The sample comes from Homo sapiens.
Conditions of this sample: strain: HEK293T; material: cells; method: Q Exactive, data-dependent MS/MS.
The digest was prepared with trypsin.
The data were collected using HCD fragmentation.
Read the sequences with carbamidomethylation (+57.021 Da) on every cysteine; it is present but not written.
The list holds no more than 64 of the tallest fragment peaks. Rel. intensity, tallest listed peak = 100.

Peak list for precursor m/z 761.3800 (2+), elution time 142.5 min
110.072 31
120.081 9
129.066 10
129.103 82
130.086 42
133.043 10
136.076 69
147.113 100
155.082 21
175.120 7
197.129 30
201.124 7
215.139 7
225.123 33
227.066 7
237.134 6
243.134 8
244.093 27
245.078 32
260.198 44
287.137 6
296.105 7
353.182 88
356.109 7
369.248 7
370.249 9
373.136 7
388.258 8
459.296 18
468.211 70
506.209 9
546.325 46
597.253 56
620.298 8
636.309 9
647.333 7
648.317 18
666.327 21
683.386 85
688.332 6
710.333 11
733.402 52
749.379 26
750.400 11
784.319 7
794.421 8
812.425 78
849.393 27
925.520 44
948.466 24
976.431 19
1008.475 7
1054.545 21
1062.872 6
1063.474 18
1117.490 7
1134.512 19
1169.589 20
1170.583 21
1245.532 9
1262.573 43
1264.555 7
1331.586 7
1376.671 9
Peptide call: (-17.03)-QLQDEIEHSAQLK
Probability: 99%
PTMs: cyclisation to pyroglutamate on the N-terminus
Calculated mass: 1520.7471 Da
Bond coverage: 11 of 12
Taxon: Homo sapiens
Stretches of unproven order: Q1-L2
Fragment assignments: 147.113 y1+ +K, 260.198 y2+ +L, 388.258 y3+ +Q, 459.296 y4+ +A, 546.325 y5+ +S, 683.386 y6+ +H, 812.425 y7+ +E, 925.520 y8+ +I, 1054.545 y9+ +E, 1169.589 y10+ +D, 225.123 b2+ +(-17.03)-QL, 353.182 b3+ +Q, 468.211 b4+ +D, 597.253 b5+ +E, 710.333 b6+ +I, 976.431 b8+ +EH, 1063.474 b9+ +S, 1134.512 b10+ +A, 1262.573 b11+ +Q, 688.332 b12++ +L, 129.103 y1-H2O+, 130.086 y1-NH3+, 370.249 y3-H2O+, 794.421 y7-H2O+, 1117.490 b10-NH3+, 1245.532 b11-NH3+, 197.129 a2+, 215.139 internal EI-CO, 227.066 internal DE-H2O, 243.134 internal EI, 244.093 internal QD, 245.078 internal DE, 287.137 internal SAQ, 373.136 internal QDE, 110.072 H immonium, 1170.583 y10+ isotope